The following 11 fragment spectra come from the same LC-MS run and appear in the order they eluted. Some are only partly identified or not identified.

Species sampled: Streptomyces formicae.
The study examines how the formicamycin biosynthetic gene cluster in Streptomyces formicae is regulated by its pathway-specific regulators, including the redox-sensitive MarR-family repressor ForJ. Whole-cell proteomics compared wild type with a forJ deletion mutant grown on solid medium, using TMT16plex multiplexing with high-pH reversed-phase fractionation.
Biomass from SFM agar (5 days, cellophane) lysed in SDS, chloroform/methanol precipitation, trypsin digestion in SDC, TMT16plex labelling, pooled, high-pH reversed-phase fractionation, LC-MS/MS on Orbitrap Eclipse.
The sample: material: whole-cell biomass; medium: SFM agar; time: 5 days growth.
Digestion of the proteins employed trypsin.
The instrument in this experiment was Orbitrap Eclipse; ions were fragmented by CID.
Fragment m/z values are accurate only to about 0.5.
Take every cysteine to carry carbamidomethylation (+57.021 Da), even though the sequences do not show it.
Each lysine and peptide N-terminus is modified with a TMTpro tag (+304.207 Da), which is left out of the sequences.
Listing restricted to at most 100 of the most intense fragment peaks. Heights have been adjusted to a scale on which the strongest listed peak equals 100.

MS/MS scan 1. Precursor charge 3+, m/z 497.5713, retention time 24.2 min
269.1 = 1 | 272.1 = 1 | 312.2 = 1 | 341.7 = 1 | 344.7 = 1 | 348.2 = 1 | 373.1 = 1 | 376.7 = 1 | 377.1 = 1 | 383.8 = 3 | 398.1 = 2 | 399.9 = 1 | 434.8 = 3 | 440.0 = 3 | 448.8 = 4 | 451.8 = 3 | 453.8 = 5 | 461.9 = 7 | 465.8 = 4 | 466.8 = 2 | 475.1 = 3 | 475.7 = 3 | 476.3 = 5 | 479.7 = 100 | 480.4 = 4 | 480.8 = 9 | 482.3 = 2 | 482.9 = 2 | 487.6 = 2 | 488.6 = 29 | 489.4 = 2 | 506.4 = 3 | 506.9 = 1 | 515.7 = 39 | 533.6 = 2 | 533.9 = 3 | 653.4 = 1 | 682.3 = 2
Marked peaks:
mz,ion
453.8,b6++
Peptide matches:
#1 QDM(ox)GGPASDHR, 0.60

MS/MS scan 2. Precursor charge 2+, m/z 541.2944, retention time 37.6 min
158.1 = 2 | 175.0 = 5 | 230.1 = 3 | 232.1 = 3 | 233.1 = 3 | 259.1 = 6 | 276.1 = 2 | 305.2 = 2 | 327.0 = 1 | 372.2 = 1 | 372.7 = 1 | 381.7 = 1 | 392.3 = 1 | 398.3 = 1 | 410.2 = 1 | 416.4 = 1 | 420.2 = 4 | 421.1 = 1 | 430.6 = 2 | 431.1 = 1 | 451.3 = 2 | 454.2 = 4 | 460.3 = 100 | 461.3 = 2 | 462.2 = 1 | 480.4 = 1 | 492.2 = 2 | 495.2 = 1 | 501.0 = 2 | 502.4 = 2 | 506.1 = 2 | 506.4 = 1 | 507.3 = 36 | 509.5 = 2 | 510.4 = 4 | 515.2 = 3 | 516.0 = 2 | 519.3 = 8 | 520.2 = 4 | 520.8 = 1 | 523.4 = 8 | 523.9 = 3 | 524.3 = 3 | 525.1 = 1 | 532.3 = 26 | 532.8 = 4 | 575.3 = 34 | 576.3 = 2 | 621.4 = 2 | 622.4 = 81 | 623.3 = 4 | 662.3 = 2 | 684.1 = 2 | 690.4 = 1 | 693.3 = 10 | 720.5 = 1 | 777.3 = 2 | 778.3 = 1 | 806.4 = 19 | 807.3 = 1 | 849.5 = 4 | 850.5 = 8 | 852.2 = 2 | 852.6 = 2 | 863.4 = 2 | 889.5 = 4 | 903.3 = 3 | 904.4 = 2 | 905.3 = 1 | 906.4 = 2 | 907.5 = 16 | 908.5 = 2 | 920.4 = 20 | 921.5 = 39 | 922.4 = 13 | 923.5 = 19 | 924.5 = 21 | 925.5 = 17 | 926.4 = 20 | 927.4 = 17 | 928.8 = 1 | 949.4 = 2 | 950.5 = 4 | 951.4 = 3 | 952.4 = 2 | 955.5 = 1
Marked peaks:
mz,ion
175.0,y1
259.1,y2-NH3
460.3,y4
461.3,y4 13C
507.3,b2
532.3,prec-H2O++
575.3,y5
576.3,y5 13C
622.4,b3
623.3,b3 13C
693.3,b4
806.4,b5
807.3,b5 13C
889.5,b6-H2O
907.5,b6
908.5,b6 13C
Peptide matches:
#1 SDDALTR, 0.99
Mods: only the fixed ones
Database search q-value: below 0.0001
Residues whose order the peaks leave open: S1-D2

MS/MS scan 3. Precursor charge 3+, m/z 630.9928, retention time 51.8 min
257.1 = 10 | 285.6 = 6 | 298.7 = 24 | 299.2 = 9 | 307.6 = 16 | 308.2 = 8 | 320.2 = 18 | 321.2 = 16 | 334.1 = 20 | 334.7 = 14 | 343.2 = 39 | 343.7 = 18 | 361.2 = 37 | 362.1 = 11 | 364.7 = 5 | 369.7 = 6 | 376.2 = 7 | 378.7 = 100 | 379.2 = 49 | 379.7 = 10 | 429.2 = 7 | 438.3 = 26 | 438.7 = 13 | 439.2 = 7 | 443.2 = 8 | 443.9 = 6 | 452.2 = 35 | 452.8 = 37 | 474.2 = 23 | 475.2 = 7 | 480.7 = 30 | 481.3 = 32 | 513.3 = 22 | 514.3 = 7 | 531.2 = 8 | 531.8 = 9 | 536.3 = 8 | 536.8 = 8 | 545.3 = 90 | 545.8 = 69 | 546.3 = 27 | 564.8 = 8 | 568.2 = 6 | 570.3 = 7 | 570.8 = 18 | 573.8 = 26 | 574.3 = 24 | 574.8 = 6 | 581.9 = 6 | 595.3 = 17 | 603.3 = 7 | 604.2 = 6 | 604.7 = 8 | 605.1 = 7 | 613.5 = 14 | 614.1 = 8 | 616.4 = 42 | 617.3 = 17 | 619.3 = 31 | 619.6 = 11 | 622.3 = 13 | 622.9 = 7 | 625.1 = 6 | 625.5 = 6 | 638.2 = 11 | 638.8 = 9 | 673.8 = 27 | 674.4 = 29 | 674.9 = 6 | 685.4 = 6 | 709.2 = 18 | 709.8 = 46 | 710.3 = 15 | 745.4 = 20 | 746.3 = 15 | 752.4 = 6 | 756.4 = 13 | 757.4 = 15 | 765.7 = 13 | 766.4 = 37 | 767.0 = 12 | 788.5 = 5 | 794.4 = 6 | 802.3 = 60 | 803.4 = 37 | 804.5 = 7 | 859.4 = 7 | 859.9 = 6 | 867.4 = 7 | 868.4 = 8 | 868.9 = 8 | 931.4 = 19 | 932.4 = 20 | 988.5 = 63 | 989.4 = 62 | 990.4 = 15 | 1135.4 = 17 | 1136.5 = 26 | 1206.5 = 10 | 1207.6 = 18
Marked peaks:
mz,ion
307.6,b3++
343.2,b4++ or y3-H2O
361.2,y3
362.1,y3 13C
376.2,b1
378.7,b5++
452.2,b6++
474.2,y4
475.2,y4 13C
481.3,b7++
513.3,b2
514.3,b2 13C
536.3,b8-H2O++
545.3,y5
545.8,b8++
564.8,b9-H2O++
568.2,y11++
573.8,b9++
616.4,y6
617.3,y6 13C
638.2,b10++
673.8,b11++
685.4,b4
709.8,b12++
745.4,y7
756.4,b5
766.4,b13++
794.4,b14++
802.3,y8
803.4,y8 13C
931.4,y9
988.5,y10
1206.5,y12
Peptide matches:
#1 AHTAAFGEGEAALGER, 0.99
Mods: only the fixed ones
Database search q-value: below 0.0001
Residues whose order the peaks leave open: E15-R16

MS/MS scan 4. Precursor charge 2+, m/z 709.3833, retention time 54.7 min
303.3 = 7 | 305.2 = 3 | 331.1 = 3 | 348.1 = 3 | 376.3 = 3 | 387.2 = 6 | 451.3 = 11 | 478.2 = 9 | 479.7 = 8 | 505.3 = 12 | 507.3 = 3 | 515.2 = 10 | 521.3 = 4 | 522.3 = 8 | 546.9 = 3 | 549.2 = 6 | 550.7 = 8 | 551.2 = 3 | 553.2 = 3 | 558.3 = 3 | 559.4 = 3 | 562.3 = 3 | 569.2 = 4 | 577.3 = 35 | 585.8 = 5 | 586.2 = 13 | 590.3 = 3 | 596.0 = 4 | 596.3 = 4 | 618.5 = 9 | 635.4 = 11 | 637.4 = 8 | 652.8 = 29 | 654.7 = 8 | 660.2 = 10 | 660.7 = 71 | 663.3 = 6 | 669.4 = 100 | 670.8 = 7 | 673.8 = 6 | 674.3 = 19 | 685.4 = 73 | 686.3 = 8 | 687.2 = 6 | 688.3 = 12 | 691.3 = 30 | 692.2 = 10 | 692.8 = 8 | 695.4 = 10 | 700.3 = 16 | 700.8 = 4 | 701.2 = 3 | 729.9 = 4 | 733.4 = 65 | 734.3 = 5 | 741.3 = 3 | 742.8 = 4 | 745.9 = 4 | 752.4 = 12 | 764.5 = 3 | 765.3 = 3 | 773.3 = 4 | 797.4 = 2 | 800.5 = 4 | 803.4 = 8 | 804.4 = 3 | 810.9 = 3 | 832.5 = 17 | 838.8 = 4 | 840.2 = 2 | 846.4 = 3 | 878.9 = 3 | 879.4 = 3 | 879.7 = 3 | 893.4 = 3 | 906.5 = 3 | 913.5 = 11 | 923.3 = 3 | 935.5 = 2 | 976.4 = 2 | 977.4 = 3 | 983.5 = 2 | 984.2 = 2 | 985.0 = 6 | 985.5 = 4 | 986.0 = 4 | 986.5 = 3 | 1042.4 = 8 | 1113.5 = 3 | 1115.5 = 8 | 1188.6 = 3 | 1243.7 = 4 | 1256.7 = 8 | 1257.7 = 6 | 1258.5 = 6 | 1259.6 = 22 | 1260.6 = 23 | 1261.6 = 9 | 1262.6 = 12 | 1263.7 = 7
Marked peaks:
mz,ion
303.3,y3
376.3,b1
505.3,b2
586.2,y6
590.3,a3
618.5,b3
685.4,y7
686.3,y7 13C
700.3,prec-H2O++
733.4,b4
734.3,b4 13C
832.5,b5
913.5,y9
1042.4,y10
1115.5,b8
1243.7,b10
Peptide matches:
#1 AELDVPGEAGR, 0.99
Mods: only the fixed ones
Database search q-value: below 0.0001
Residues whose order the peaks leave open: P6-E8, A9-G10

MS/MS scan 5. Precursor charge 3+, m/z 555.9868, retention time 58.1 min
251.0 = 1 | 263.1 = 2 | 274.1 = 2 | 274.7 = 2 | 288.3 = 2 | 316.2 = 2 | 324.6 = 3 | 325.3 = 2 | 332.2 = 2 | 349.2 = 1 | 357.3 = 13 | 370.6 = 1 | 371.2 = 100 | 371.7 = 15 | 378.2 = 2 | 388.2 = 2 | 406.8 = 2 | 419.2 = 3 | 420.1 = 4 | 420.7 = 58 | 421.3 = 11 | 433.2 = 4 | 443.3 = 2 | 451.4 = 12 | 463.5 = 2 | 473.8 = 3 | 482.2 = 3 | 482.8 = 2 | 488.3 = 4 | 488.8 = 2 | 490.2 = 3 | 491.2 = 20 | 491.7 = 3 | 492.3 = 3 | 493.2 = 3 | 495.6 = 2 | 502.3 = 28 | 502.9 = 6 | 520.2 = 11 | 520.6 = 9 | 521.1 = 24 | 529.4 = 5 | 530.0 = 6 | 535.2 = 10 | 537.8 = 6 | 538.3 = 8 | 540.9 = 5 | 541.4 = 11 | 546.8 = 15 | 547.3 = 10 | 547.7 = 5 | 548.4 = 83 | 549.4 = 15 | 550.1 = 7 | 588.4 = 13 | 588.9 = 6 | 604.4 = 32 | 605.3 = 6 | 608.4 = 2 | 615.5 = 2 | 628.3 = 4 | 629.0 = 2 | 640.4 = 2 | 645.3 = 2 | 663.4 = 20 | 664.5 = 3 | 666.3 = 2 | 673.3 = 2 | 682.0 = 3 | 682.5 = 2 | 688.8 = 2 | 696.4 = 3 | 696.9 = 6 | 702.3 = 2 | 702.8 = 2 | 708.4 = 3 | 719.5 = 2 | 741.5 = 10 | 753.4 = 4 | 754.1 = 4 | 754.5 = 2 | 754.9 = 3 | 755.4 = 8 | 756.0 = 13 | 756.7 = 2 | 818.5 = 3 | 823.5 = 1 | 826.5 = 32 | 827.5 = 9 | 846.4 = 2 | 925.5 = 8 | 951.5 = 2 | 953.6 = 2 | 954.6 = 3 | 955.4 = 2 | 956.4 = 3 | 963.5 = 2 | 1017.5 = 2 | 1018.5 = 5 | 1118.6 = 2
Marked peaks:
mz,ion
371.2,b4++
420.7,b5++
451.4,y1
491.2,b2
502.3,b6++
548.4,y2
549.4,y2 13C
588.4,y7++
604.4,b3
605.3,b3 13C
663.4,y3
664.5,y3 13C
741.5,b4
826.5,y4
827.5,y4 13C
925.5,y5
1118.6,b7
Peptide matches:
#1 GEIHVYDPK, 0.99
Mods: only the fixed ones
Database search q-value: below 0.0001
Residues whose order the peaks leave open: G1-E2

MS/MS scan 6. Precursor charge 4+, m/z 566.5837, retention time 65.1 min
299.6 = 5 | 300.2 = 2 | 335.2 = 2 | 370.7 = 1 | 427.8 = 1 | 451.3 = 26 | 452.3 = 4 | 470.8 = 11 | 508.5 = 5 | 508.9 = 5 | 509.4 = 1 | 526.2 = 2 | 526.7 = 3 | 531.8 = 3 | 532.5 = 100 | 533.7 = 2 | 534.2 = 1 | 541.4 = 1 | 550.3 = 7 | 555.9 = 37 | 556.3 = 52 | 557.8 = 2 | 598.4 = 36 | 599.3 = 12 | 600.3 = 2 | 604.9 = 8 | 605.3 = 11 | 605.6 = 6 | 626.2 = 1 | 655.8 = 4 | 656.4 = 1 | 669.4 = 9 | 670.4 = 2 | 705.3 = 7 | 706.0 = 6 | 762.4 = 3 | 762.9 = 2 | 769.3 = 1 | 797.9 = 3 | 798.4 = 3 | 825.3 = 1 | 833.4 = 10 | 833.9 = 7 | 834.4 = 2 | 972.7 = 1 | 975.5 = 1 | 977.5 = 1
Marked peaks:
mz,ion
335.2,y3++
451.3,y1
452.3,y1 13C
598.4,y2
604.9,y11-H2O+++
655.8,b6++
669.4,y3
670.4,y3 13C
705.3,b7++
762.4,b8++
797.9,b9++
833.4,b10++
Peptide matches:
#1 EVTKDEVNAAFK, 0.99
Mods: only the fixed ones
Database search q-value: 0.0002
Residues whose order the peaks leave open: E1-E6

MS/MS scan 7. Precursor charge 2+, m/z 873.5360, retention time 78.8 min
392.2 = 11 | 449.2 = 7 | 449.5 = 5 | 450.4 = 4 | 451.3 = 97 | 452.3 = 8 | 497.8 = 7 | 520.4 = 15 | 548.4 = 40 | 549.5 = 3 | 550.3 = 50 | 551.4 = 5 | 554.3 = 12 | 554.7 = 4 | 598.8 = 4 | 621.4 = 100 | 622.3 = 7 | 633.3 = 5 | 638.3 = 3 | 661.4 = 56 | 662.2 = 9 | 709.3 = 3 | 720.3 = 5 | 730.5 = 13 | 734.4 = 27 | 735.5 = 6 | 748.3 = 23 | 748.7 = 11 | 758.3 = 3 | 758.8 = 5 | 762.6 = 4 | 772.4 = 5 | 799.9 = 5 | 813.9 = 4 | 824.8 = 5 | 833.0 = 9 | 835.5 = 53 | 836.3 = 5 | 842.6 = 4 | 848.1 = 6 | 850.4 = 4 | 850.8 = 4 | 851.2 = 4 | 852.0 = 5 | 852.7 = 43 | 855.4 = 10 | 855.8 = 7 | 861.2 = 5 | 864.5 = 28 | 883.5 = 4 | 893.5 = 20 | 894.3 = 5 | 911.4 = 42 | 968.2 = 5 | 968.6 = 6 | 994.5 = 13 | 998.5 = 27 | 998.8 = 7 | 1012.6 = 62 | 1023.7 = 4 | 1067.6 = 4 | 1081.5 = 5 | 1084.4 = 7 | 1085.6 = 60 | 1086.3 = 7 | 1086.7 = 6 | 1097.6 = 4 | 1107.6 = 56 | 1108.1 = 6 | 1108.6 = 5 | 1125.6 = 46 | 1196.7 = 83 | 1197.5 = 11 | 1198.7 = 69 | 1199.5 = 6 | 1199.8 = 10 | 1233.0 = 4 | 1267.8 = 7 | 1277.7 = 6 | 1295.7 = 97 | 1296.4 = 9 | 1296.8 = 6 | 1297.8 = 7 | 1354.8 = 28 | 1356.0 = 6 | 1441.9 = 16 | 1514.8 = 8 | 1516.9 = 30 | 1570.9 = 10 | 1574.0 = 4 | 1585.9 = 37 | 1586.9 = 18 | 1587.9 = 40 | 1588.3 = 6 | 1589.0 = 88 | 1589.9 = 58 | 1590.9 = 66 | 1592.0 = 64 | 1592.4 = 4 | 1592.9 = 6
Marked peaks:
mz,ion
392.2,b1
449.2,b2
451.3,y1
452.3,y1 13C
520.4,a3
548.4,b3
549.5,b3 13C
550.3,y2
551.4,y2 13C
621.4,y3
622.3,y3 13C
661.4,b4
730.5,b5-H2O
734.4,y4
735.5,y4 13C
748.3,b5
835.5,y5
864.5,prec-H2O++
883.5,a6
893.5,b6-H2O
911.4,b6
994.5,b7-H2O
998.5,y6
1012.6,b7
1067.6,y7-H2O
1085.6,y7
1097.6,a8
1107.6,b8-H2O
1125.6,b8
1196.7,b9
1197.5,b9 13C
1198.7,y8
1267.8,a10
1277.7,b10-H2O
1295.7,b10
1297.8,y9
1354.8,y10
1356.0,y10 13C
Peptide matches:
#1 SGVLSYTIAVK, 0.99
Mods: only the fixed ones
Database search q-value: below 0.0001
Residues whose order the peaks leave open: none

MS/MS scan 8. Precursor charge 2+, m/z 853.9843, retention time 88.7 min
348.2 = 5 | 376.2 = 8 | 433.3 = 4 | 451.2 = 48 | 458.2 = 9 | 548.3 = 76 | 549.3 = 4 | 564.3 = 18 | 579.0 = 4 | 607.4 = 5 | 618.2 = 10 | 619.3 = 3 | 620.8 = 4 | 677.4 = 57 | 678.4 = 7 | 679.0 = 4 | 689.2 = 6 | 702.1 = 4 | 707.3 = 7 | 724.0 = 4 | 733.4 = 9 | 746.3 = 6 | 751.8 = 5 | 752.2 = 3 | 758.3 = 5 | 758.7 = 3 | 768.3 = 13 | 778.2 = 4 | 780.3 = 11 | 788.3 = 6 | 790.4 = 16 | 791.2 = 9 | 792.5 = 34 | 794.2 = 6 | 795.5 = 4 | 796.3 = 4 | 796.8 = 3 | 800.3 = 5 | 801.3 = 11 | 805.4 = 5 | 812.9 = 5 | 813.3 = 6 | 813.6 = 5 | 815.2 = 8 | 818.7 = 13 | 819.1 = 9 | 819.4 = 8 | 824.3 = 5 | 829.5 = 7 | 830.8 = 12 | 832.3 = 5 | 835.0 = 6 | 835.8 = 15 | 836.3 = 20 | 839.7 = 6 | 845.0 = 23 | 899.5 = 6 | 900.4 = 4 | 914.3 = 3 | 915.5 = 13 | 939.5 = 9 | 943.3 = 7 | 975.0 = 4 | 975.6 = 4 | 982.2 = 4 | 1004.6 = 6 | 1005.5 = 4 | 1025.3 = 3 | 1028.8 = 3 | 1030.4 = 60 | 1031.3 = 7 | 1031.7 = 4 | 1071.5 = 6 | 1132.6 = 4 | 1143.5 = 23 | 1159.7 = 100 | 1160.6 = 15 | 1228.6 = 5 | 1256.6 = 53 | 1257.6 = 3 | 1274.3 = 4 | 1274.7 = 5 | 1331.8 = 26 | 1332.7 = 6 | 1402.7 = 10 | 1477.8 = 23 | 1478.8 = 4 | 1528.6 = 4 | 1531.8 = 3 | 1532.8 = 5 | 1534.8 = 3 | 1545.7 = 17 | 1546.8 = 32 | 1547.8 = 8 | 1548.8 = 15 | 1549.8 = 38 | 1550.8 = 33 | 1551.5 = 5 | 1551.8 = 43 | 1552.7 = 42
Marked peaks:
mz,ion
348.2,a1
376.2,b1
451.2,y1
548.3,b3
549.3,b3 13C
564.3,y2
677.4,y3
678.4,y3 13C
768.3,b5
792.5,y4
845.0,prec-H2O++
915.5,b6
939.5,y5
1030.4,b7
1031.3,b7 13C
1143.5,b8
1159.7,y7
1160.6,y7 13C
1228.6,a9
1256.6,b9
1274.7,y8
1331.8,y9
1332.7,y9 13C
Peptide matches:
#1 AGDGYFDLLK, 0.99
Mods: only the fixed ones
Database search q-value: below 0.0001
Residues whose order the peaks leave open: G4-Y5

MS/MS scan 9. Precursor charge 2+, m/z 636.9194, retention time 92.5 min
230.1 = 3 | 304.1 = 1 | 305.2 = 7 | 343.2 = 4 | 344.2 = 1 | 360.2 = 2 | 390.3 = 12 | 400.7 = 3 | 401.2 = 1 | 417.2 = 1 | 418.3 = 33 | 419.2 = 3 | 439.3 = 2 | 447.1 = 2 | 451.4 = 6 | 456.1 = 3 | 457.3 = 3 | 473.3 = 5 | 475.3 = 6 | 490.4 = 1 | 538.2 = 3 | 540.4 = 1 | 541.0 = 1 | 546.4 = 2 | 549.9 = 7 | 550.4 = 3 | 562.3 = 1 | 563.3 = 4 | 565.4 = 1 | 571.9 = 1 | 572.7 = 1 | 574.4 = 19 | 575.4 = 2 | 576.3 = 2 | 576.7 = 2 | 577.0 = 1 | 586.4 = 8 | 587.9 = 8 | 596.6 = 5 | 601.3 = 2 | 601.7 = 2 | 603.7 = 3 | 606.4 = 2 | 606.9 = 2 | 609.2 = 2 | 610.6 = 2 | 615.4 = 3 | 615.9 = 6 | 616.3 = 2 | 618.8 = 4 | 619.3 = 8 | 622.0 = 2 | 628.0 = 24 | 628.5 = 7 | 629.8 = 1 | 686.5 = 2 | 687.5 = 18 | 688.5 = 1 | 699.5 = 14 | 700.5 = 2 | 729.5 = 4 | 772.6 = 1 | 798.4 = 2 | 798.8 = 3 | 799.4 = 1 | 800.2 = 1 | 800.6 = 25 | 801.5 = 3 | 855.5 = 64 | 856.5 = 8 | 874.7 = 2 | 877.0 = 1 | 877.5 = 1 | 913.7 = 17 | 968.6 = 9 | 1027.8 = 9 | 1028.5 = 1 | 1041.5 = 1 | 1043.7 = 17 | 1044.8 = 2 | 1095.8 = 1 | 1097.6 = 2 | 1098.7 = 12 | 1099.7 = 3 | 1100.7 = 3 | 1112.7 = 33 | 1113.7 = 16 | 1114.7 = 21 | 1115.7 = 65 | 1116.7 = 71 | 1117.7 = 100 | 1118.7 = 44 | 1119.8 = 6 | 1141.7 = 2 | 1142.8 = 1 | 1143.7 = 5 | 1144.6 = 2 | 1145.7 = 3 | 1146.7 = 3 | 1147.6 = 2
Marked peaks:
mz,ion
343.2,y3-NH3
360.2,y3
390.3,a1
418.3,b1
419.2,b1 13C
457.3,b2-H2O
473.3,y4
475.3,b2
546.4,a3
574.4,b3
575.4,b3 13C
586.4,y5
628.0,prec-H2O++
687.5,b4
688.5,b4 13C
699.5,y6
700.5,y6 13C
800.6,b5
801.5,b5 13C
855.5,y8
856.5,y8 13C
913.7,b6
1027.8,b7
1098.7,b8
1099.7,b8 13C
Peptide matches:
#1 LGVLLLNAR, 0.99
Mods: only the fixed ones
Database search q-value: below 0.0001
Residues whose order the peaks leave open: none

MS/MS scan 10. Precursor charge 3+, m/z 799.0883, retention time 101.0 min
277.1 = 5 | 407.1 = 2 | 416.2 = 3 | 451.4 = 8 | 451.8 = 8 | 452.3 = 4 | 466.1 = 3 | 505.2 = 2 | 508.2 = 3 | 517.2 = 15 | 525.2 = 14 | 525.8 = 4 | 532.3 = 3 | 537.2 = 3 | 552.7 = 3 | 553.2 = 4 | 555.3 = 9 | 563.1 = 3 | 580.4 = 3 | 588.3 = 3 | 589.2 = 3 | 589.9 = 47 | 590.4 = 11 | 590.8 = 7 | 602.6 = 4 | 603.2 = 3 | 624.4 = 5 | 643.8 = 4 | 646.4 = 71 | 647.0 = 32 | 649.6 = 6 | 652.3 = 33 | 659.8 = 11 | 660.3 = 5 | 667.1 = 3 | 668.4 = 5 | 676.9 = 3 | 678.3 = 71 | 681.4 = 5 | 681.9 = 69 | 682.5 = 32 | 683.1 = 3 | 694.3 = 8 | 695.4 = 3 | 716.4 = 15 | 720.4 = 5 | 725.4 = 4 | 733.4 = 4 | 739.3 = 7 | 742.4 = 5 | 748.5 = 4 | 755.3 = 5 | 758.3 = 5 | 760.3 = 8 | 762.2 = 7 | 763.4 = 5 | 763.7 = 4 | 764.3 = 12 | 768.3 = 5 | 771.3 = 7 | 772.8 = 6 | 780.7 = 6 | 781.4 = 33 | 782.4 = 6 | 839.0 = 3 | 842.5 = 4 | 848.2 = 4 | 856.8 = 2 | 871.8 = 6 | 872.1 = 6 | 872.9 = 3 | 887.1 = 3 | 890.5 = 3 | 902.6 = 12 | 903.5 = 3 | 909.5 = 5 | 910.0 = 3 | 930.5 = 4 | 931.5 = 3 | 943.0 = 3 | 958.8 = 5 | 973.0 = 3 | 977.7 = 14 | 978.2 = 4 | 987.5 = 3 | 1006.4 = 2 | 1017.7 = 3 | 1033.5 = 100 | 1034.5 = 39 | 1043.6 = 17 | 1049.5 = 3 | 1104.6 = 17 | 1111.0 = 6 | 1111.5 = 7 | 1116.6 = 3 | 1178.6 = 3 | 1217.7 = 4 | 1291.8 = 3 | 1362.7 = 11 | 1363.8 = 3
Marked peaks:
mz,ion
451.8,b6++
517.2,y9++
525.2,b7++
532.3,b2
589.9,b8++
646.4,b9++
681.9,b10++
720.4,y6
902.6,b6
903.5,b6 13C
1033.5,y9
1034.5,y9 13C
1049.5,b7
1104.6,y10
1178.6,b8
1217.7,y11
1291.8,b9
1362.7,b10
1363.8,b10 13C
Peptide matches:
#1 NLVEAAFELAPDTAM(ox)EVVR, 0.99
Mods: oxidation on M15
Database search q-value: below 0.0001
Residues whose order the peaks leave open: N1-L2, V3-A6, P11-T13, A14-R19

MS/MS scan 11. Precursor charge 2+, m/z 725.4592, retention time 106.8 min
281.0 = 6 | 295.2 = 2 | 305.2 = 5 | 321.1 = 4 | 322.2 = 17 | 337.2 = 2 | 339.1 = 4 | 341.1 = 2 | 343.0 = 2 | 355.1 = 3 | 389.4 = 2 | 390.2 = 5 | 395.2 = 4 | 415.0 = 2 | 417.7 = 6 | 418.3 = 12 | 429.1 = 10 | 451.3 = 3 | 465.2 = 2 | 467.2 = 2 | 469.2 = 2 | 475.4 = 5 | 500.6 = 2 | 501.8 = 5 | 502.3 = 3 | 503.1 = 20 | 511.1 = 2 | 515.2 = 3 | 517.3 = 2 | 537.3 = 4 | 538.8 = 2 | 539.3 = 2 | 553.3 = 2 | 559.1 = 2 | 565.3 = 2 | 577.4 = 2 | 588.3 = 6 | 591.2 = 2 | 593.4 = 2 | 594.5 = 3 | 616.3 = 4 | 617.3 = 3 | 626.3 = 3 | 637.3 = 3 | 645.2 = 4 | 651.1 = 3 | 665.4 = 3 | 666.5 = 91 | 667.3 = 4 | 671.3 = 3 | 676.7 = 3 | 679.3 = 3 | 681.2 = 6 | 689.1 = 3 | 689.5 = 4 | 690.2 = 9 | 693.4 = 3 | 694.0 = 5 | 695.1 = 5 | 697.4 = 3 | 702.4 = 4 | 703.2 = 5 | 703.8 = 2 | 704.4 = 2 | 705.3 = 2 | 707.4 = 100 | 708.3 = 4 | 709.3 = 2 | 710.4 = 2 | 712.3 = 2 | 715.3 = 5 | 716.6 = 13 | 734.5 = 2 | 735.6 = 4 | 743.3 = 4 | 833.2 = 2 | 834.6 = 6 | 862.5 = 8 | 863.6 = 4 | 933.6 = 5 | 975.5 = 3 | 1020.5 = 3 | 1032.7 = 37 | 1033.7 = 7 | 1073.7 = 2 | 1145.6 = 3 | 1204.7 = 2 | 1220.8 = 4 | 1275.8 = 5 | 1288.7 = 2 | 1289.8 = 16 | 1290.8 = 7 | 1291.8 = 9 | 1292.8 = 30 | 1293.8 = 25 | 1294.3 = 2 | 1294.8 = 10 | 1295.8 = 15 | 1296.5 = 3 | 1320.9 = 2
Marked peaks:
mz,ion
390.2,a1
418.3,b1
475.4,b2
588.3,b3
616.3,y6
697.4,y7-H2O
707.4,a4
715.3,y7
716.6,prec-H2O++
735.6,b4
834.6,b5
862.5,y8
863.6,y8 13C
933.6,b6
975.5,y9
1020.5,b7
1032.7,y10
1033.7,y10 13C
1275.8,b10
Peptide matches:
#1 IGLFVVSALAR, 0.90
Mods: only the fixed ones
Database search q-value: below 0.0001
Residues whose order the peaks leave open: A8-A10